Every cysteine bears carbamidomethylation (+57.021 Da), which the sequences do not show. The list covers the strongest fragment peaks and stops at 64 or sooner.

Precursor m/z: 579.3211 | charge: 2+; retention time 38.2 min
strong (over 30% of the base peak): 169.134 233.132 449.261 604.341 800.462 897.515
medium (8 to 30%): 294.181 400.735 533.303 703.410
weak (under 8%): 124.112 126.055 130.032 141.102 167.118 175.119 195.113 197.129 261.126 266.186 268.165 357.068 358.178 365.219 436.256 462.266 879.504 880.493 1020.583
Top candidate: M(ox)LPPVAASSLR (0.99)
Chemical formula: C50H88N14O15S | Precursor mass error: +0.2 ppm | Matched intensity: 88% | Bonds covered: 7 of 10 | Protein match: Kit ligand (KITLG, P21583) | Location: 184-194 | Observed mass: 1156.628 Da
Fragment ions: 167.118 (int PP-CO); 175.119 (y(1)); 195.113 (int PP); 197.129 (b(2)-CH4SO); 233.132 (a(2)); 261.126 (b(2)); 268.165 (int PVA); 294.181 (b(3)-CH4SO); 358.178 (b(3)); 365.219 (int PPVA); 400.735 (y(8)^2); 436.256 (int PPVAA); 449.261 (y(9)^2); 462.266 (y(4)); 533.303 (y(5)); 604.341 (y(6)); 703.410 (y(7)); 800.462 (y(8)); 879.504 (y(9)-H2O); 880.493 (y(9)-NH3); 897.515 (y(9))

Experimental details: Derived from Homo sapiens. The spectra were recorded with HCD fragmentation.